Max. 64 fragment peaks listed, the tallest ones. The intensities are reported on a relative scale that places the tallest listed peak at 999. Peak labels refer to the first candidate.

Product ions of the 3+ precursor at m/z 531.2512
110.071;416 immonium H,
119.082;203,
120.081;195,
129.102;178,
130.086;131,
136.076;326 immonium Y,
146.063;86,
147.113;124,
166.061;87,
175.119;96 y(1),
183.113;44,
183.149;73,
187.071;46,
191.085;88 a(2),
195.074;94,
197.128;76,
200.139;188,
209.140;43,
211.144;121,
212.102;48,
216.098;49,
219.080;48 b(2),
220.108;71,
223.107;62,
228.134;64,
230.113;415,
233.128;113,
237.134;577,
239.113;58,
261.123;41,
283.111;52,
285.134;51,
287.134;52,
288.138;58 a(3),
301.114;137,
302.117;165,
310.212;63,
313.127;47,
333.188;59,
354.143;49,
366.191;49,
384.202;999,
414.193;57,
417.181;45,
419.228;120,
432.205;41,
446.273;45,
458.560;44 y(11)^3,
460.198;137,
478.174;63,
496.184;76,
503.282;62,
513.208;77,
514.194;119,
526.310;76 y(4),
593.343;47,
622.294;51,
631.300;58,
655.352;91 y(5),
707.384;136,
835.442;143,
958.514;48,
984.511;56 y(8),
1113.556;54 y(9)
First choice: MSPYEDTLETHLR
Probability correct: 99%
Next best: -
Molecular formula: C68H106N18O24S | Explained intensity: 18% | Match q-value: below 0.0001 | From protein: DNA-dependent protein kinase catalytic subunit (PRKDC, A0A5F4W476) | Residues: 1408-1420 | Precursor neutral mass: 1590.732 Da | Order not fixed by the main ion series: M1-S2, P3-Y4, D6-L8, T10-L12
Probable co-eluting peptide: NLQNFITGR, 2+, precursor 531.79. Ions: b(2) 228.134, y(3) 333.188, y(4) 446.273, y(5) 593.343, y(6) 707.384, y(7) 835.442

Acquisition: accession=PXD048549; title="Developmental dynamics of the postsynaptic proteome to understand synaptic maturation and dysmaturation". Organisms in this study: Callithrix jacchus and Mus musculus. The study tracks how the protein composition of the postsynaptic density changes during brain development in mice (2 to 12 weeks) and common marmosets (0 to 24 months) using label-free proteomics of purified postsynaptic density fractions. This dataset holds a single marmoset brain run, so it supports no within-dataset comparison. Conditions of this sample: health: normal; time: adult; extract: postsynaptic density fraction. Protein cleavage by trypsin. Measured on Q Exactive HF-X (HCD).